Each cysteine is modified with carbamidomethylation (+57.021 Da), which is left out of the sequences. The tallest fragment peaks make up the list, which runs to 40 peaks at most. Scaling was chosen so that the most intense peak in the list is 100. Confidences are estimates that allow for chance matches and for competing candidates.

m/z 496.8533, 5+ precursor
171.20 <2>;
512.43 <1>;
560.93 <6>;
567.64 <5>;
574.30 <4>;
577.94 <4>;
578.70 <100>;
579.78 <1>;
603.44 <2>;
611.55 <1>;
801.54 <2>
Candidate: AVAGSHPVAVQCQEAQLVVTVHR and an aluminium ion in place of three protons (+23.958 Da), position not fixed by the fragments 40%
Precursor neutral mass: 2479.230 Da
Fragment annotation:
mz,ion
171.20,b2
512.43,y4
611.55,y5

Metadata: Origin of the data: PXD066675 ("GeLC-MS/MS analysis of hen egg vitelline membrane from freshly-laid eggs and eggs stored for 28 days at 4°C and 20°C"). The sample analysed here came from Gallus gallus. Experimental condition: strain: Lohmann Tradition laying hens; material: egg vitelline membrane; time: 28 days storage; treatment: storage at 20 °C. Proteins were cut into peptides with trypsin. Mass spectrometer used: LTQ Orbitrap Velos. Fragment masses are of low resolution, good to about 0.5 m/z.